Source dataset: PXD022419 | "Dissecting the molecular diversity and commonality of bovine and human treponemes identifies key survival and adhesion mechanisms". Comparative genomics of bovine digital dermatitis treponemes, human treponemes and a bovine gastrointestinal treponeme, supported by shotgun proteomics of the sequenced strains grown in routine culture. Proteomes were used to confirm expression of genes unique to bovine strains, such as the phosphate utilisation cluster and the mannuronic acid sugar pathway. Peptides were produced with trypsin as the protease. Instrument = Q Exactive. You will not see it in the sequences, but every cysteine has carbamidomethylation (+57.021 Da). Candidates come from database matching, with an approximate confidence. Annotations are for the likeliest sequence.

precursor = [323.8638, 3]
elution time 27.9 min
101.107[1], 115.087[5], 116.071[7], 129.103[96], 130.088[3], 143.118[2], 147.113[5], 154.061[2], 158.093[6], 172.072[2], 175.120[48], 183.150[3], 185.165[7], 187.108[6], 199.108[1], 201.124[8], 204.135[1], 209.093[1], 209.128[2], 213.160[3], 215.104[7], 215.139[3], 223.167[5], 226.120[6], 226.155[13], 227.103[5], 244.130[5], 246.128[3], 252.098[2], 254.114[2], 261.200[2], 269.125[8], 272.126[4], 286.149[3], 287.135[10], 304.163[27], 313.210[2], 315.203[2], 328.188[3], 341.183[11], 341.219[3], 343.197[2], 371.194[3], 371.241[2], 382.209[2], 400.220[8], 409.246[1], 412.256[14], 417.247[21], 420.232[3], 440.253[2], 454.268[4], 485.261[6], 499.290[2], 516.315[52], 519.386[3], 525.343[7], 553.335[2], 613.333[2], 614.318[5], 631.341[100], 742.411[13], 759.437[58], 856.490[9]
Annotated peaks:
| m/z | ion |
|---|---|
| 631.341 | y(5) |
| 759.437 | y(6) |
| 516.315 | y(4) |
| 175.120 | y(1) |
| 304.163 | y(2) |
| 417.247 | y(3) |
| 226.155 | internal PK |
| 742.411 | y(6)-NH3 |
| 341.183 | internal PKD |
| 287.135 | y(2)-NH3 |
| 856.490 | y(7) |
| 400.220 | y(3)-NH3 |
| 525.343 | a(5) |
| 215.104 | internal DV |
| 185.165 | internal VL-CO |
| 158.093 | y(1)-NH3 |
| 187.108 | internal DV-CO |
| 244.130 | internal KD |
| 614.318 | y(5)-NH3 |
| 454.268 | b(4) |
| 286.149 | y(2)-H2O |
| 328.188 | internal DVL |
| 420.232 | y(7)-NH3 2+ |
| 183.150 | a(2) |
| 213.160 | internal VL |
| 343.197 | internal KDV |
| 440.253 | internal PKDV |
| 209.128 | y(3) 2+ |
| 499.290 | y(4)-NH3 |
| 553.335 | b(5) |
| 613.333 | y(5)-H2O |
| 101.107 | immonium K |
Candidate: LPKDVLER
Probability correct: 0.99
Formula: C43H76N12O13 | Intensity explained: 68% | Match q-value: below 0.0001 | Protein: Cytoplasmic filament protein A (HMPREF9195_01618, A0AA87TEN0) | Location: 57-64